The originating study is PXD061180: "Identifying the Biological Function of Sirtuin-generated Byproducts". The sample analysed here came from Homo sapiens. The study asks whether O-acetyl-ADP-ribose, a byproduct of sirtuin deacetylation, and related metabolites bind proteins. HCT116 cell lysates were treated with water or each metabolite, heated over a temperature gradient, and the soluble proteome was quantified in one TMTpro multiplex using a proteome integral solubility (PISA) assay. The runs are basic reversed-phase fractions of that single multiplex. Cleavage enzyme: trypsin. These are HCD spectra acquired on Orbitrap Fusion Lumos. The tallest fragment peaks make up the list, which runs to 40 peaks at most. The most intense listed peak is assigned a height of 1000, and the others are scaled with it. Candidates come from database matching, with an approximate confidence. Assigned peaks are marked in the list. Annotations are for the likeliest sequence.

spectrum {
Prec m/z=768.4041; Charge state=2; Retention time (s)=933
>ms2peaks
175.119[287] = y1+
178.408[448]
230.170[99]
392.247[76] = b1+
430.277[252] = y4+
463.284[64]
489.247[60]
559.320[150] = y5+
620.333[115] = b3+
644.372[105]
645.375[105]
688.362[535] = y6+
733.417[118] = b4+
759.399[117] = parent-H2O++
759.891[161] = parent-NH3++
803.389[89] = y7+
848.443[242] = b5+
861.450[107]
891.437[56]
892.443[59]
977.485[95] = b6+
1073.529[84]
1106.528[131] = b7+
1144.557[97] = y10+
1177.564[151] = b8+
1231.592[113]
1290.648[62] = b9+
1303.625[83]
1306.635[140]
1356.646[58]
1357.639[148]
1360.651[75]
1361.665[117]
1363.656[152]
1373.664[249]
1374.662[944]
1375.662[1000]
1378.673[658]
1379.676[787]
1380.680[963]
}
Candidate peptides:
1. [TMTpro]-SNNIDEEALAR (prob. 99%)
Formula: C57[13C]7H107N17[15N]2O24
Monoisotopic mass: 1534.7912 Da
Backbone bonds with an ion: 9 of 10
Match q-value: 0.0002
Protein's organism: Homo sapiens
Neutral mass: 1534.794 Da